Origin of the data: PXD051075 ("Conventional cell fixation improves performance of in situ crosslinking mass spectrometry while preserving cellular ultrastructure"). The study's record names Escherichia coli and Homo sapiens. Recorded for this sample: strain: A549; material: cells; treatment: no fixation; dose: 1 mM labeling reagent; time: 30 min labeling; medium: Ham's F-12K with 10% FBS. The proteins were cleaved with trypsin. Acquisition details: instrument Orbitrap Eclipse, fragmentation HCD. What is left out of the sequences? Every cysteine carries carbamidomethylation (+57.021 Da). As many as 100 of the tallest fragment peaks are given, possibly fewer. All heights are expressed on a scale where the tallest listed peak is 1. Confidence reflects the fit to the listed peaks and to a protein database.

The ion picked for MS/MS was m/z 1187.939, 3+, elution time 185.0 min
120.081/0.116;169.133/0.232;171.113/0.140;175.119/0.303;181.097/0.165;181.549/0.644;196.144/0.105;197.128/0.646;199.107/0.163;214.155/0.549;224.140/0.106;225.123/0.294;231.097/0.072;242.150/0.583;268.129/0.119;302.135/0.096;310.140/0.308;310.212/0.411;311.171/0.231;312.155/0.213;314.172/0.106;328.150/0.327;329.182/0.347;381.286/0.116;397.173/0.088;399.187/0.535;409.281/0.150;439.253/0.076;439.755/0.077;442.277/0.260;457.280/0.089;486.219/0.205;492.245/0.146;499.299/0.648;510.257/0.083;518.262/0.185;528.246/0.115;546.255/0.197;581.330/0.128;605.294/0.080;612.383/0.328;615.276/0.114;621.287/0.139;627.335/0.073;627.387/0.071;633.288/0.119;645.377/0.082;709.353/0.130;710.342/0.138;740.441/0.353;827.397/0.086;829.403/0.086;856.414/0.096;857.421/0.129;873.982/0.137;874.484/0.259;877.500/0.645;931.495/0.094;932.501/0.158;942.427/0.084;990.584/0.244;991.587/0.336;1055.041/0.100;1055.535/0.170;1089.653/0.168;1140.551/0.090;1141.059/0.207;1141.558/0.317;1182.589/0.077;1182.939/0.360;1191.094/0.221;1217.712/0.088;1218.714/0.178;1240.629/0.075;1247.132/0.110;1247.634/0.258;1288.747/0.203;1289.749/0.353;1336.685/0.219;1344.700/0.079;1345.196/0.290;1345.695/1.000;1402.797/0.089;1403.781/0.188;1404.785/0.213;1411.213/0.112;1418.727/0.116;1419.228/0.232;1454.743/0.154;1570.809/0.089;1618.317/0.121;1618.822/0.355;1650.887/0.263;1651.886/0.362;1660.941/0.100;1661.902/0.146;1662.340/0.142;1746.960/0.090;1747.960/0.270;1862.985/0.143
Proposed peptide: QLSPTEAFPVLVGDMDN(+0.98)SGSLNAQVIHQLGPGLR
Posterior probability: 80%
Also possible: QLSPTEAFPVLVGDMDNSGSLN(+0.98)AQVIHQLGPGLR, probability 15%
The fragments leave the site open.
Protein's organism: Homo sapiens | Neutral mass: 3560.795 Da
Assigned peaks, assuming the first:
- 499.30: y5
- 877.50: y8
- 242.15: b2
- 214.16: a2
- 399.19: internal PTEA
- 310.21: internal PVL
- 740.44: y7
- 329.18: b3
- 612.38: y6
- 328.15: internal PTE
- 1141.56: y22 2+ 13C2
- 310.14: internal PTE-H2O
- 175.12: y1
- 225.12: b2-NH3
- 442.28: y4
- 874.48: y17 2+ 13C
- 990.58: y9
- 311.17: b3-H2O
- 312.16: b3-NH3
- 1141.06: y22 2+ 13C
- 1288.75: y12
- 546.26: internal PTEAF
- 1089.65: y10
- 1454.74: b14
- 409.28: internal PVLV
- 710.34: b7-NH3
- 873.98: y17 2+
- 709.35: b7-H2O
- 581.33: internal PVLVGD
- 120.08: immonium F
- 224.14: b2-H2O
- 302.14: internal TEA
- 856.41: b8-H2O
- 931.50: y18 2+
- 1140.55: y22 2+
- 1746.96: y17
- 457.28: internal FPVL
- 1402.80: y13
- 1217.71: y11
- 510.26: b5-NH3
- 1344.70: y26 2+
- 439.76: y8 2+ 13C
- 439.25: y8 2+